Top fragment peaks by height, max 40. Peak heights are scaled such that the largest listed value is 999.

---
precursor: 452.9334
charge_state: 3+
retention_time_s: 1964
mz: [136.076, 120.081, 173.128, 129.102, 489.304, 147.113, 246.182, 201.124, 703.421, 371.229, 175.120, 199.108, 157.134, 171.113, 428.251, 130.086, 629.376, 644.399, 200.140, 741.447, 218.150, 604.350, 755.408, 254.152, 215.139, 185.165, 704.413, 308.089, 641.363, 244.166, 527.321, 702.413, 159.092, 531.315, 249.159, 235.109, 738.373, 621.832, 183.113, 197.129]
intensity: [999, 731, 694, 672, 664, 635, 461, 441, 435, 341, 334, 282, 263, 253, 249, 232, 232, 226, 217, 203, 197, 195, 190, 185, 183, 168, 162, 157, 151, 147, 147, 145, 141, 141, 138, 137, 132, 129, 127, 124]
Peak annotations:
- 147.113: y1 +K
- 218.150: y2 +A
- 489.304: y5 +GTI
- 200.140: b2 +KA
- 428.251: b4 +DL
- 527.321: b5 +V
- 641.363: b6 +N
- 755.408: b7 +N
- 129.102: y1-18
- 130.086: y1-17
- 201.124: y2-17
- 183.113: b2-17
- 738.373: b7-17
Suggested sequence: KADLVNNLGTIAK, 99%
PTMs: none
Formula: C59H105N17O19
Calculated monoisotopic mass: 1355.7773 Da
Mass error: +0.8 ppm
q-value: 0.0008
Measured neutral mass: 1355.778 Da
Cleavage: one end was not made by the enzyme

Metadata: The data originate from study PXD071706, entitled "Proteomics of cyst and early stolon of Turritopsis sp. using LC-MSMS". Sample conditions: organism: Turritopsis sp; material: cyst; treatment: mechanical injury. Protein digestion was performed with trypsin. Which instrument and fragmentation? LTQ Orbitrap and HCD.